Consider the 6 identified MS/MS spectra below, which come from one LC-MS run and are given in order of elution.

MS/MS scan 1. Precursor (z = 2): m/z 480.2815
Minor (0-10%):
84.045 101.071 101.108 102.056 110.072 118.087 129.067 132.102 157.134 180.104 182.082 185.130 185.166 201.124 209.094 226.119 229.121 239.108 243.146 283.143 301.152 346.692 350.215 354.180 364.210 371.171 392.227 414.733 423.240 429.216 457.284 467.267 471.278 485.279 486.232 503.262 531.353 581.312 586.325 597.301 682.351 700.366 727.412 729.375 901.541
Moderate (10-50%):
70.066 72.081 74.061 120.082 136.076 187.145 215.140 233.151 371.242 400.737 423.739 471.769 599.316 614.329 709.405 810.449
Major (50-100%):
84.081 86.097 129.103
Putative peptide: KNADGKLTL
Confidence: firm
Runners-up: none
Bonds covered: 6 of 8
Order taken from the database: K1-N2, A3-D4
Ions assigned: 74.061: immonium T | 84.081: immonium K-NH3 | 86.097: immonium L/I | 101.108: a1 | 132.102: y1 | 215.140: y2-H2O | 226.119: b2-NH3 | 233.151: y2 | 243.146: b2 | 301.152: internal-DGK | 364.210: b7^2 | 414.733: b8^2 | 429.216: b4 | 471.278: prec-H2O^2 | 471.769: prec-NH3^2 | 486.232: b5 | 531.353: y5 | 597.301: b6-NH3 | 614.329: b6 | 709.405: b7-H2O | 727.412: b7 | 810.449: b8-H2O

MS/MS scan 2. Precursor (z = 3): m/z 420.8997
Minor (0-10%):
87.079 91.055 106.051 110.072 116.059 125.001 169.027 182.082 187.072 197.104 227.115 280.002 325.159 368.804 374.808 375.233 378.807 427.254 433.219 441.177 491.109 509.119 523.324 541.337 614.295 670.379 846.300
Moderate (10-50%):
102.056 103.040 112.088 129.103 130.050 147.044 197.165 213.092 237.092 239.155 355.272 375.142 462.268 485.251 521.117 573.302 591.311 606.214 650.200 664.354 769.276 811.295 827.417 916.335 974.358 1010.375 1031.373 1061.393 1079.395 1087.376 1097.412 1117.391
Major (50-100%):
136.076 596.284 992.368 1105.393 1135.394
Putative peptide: KLLEGEESRIS
Confidence: good
Runners-up: none
Bonds covered: 6 of 10
Order taken from the database: K1-L3, E4-G5, R9-I10
Ions assigned: 102.056: immonium E | 106.051: y1 | 112.088: immonium R-NH3 | 355.272: b3 | 375.233: y3 | 462.268: y4 | 523.324: b5-H2O | 541.337: b5 | 573.302: y5-H2O | 591.311: y5 | 670.379: b6

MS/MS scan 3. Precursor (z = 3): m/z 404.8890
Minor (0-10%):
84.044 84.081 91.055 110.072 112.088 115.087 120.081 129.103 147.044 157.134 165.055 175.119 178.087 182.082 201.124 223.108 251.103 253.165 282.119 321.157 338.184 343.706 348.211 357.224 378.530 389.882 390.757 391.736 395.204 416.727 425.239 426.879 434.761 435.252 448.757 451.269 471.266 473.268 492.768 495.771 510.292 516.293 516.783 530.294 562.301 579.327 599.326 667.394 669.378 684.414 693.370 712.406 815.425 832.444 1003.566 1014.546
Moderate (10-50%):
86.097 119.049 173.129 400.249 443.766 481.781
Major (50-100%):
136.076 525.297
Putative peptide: YSIRNQLRY
Confidence: firm
Runners-up: none
Bonds covered: 8 of 8
Order taken from the database: none
Ions assigned: 84.044: immonium Q-NH3 | 86.097: immonium L/I | 112.088: immonium R-NH3 | 136.076: immonium Y | 173.129: internal-SI-CO | 182.082: y1 | 201.124: internal-SI | 223.108: a2 | 251.103: b2 | 321.157: y2-NH3 | 338.184: y2 | 357.224: internal-SIR | 416.727: y6-NH3^2 | 425.239: y6^2 | 451.269: y3 | 471.266: internal-SIRN | 473.268: y7-NH3^2 | 481.781: y7^2 | 516.293: b8^2 | 516.783: y8-NH3^2 | 525.297: y8^2 | 562.301: y4-NH3 | 579.327: y4 | 693.370: y5 | 832.444: y6-NH3 | 1014.546: b8-NH3

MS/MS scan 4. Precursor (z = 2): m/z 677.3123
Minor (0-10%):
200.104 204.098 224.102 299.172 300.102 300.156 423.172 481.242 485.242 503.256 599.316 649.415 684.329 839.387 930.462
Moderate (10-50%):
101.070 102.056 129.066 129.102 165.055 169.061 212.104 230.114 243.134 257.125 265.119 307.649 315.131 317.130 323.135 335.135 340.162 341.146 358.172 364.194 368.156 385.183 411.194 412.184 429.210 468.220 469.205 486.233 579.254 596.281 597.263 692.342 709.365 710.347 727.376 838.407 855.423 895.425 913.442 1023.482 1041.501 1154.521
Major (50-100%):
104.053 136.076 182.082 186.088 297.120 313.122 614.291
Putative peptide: QTQAGQIEGQMY
Confidence: firm
Runners-up: none
Bonds covered: 9 of 11
Order taken from the database: Q1-T2, E8-G9
Ions assigned: 101.070: a1 | 102.056: immonium E | 104.053: immonium M | 129.066: internal-AG | 136.076: immonium Y | 182.082: y1 | 186.088: internal-GQ | 200.104: internal-QA | 212.104: b2-H2O | 230.114: b2 | 243.134: internal-IE | 257.125: internal-QAG | 297.120: internal-EGQ-H2O | 299.172: internal-GQI | 300.156: internal-IEG | 313.122: y2 | 315.131: internal-EGQ | 317.130: internal-GQM | 340.162: b3-H2O | 341.146: b3-NH3 | 358.172: b3 | 385.183: internal-QAGQ | 412.184: b4-NH3 | 423.172: y3-H2O | 429.210: b4 | 468.220: b5-H2O | 469.205: b5-NH3 | 486.233: b5 | 596.281: b6-H2O | 597.263: b6-NH3 | 614.291: b6 | 709.365: b7-H2O | 710.347: b7-NH3 | 727.376: b7 | 838.407: b8-H2O | 839.387: b8-NH3 | 895.425: b9-H2O | 913.442: b9 | 1023.482: b10-H2O | 1041.501: b10 | 1154.521: b11-H2O

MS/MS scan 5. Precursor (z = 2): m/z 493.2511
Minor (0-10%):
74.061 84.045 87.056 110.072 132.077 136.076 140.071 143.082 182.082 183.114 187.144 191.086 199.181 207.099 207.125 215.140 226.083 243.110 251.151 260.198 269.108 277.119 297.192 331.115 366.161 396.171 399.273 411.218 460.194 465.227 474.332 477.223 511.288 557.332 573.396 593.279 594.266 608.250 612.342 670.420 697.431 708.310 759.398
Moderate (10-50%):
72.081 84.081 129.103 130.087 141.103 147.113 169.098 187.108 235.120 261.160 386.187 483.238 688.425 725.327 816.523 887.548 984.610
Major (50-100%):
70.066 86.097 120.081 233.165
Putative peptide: FLNQPHMV
Confidence: good
Runners-up: none
Bonds covered: 3 of 7
Order taken from the database: F1-L2, N3-Q4, H6-V8
Ions assigned: 70.066: immonium P | 72.081: immonium V | 84.045: immonium Q-NH3 | 86.097: immonium L/I | 87.056: immonium N | 110.072: immonium H | 120.081: immonium F | 207.125: internal-PH-CO | 233.165: a2 | 235.120: internal-PH | 243.110: internal-NQ | 261.160: b2 | 269.108: internal-HM | 366.161: internal-PHM | 386.187: y3 | 465.227: y4-H2O | 477.223: internal-NQPH | 483.238: y4 | 594.266: y5-NH3 | 708.310: y6-NH3 | 725.327: y6
Probable co-eluting peptide: PAKDVTLLK (2+, m/z 492.81): 147.113: y1 | 169.098: b2 | 260.198: y2 | 297.192: b3 | 474.332: y4 | 511.288: b5 | 573.396: y5 | 688.425: y6 | 816.523: y7

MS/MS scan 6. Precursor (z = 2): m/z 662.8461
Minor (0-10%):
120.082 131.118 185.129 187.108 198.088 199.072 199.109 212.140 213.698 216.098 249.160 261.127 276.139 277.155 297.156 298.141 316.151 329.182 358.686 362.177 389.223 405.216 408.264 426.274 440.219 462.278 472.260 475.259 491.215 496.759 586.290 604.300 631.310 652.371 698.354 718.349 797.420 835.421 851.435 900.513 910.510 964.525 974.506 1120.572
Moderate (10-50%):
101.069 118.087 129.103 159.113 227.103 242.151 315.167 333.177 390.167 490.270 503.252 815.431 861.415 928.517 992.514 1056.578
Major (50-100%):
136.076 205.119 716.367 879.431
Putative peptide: KM(+15.99)ITPEYLQSV
Confidence: firm
Runners-up: none
Bonds covered: 8 of 10
Order taken from the database: K1-M2, P5-E6
Ions assigned: 118.087: y1 | 136.076: immonium Y | 187.108: y2-H2O | 198.088: internal-QS-H2O | 199.109: internal-TP | 205.119: y2 | 212.140: b2-CH4SO | 216.098: internal-QS | 227.103: internal-PE | 242.151: internal-LQ | 249.160: internal-YL-CO | 261.127: internal-M(+15.99)I | 276.139: b2 | 277.155: internal-YL | 315.167: y3-H2O | 316.151: y3-NH3 | 329.182: internal-LQS | 333.177: y3 | 358.686: b6^2 | 362.177: internal-M(+15.99)IT | 389.223: b3 | 390.167: internal-PEY | 405.216: internal-YLQ | 426.274: b4-CH4SO | 440.219: b7^2 | 462.278: a4 | 472.260: b4-H2O | 490.270: b4 | 491.215: internal-TPEY | 496.759: b8^2 | 503.252: internal-PEYL | 631.310: internal-PEYLQ | 652.371: b6-CH4SO | 698.354: b6-H2O | 716.367: b6 | 815.431: b7-CH4SO | 835.421: y7 | 851.435: a7 | 861.415: b7-H2O | 879.431: b7 | 928.517: b8-CH4SO | 964.525: a8 | 974.506: b8-H2O | 992.514: b8 | 1056.578: b9-CH4SO | 1120.572: b9

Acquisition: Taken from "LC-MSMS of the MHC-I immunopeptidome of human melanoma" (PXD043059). This sample is of Homo sapiens origin. The sample: extract: MHC class I immunoprecipitated peptides. Measurement was carried out with no protease digestion. Data were collected on orbitrap.